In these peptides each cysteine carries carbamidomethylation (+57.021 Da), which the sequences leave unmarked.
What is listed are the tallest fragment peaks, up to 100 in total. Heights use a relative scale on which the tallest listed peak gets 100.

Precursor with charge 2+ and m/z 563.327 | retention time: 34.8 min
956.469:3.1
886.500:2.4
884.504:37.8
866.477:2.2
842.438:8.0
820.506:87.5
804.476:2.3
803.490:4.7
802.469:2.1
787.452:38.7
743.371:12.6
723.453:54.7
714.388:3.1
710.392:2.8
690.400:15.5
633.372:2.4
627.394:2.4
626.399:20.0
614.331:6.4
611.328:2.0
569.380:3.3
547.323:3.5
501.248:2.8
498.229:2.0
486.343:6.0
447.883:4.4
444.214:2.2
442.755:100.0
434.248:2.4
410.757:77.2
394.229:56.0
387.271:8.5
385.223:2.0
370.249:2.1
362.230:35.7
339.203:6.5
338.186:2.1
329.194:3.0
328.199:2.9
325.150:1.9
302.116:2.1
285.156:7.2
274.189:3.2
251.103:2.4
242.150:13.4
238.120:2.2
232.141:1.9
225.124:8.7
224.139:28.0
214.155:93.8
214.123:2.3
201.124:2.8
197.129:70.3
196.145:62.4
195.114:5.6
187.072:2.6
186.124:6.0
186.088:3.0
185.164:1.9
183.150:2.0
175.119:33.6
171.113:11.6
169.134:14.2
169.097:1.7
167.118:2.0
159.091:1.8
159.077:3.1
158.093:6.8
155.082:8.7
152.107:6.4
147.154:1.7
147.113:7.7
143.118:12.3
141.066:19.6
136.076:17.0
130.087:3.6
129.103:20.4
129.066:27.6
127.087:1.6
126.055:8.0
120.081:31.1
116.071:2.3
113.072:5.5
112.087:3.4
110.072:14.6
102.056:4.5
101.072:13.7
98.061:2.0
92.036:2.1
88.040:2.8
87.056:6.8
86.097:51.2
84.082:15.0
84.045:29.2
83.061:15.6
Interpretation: QLPPGM(ox)VLVR
Probability correct: 99%
Other possibilities: none close
PTMs: oxidation on M6 | Calculated mass: 1124.6376 Da | Bond coverage: 8 of 9 | Peptide ends: one end was not made by the enzyme | Order not shown by the fragments: Q1-L2
Peak identities: Q-NH3 immonium at 84.045; L/I immonium at 86.097; a1 at 101.072; R-NH3 immonium at 112.087; y1-NH3 at 158.093; y1 at 175.119; a2 at 214.155; b2-H2O at 224.139; b2-NH3 at 225.124; b2 at 242.150; y2 at 274.189; PGM(ox) internal at 302.116; b3 at 339.203; y7-CH4SO++ at 362.230; y3-NH3 at 370.249; y3 at 387.271; y7++ at 394.229; y8-CH4SO++ at 410.757; y8-NH3++ at 434.248; y8++ at 442.755; y4 at 486.343; y5-CH4SO at 569.380; PPGM(ox)VL internal at 611.328; y6-CH4SO at 626.399; y5 at 633.372; y6 at 690.400; y7-CH4SO at 723.453; y7 at 787.452; y8-CH4SO at 820.506; y8 at 884.504

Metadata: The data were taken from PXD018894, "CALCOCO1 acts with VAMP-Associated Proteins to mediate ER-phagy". This one is from Homo sapiens. Experimental condition: strain: Flp-In T-REx HEK293; material: cell lysate; genotype: stable expression of EGFP-CALCOCO1; treatment: bait: EGFP-CALCOCO1; extract: GFP immunoprecipitate. Proteins were digested with trypsin. MS instrument: Q Exactive | fragmentation: HCD.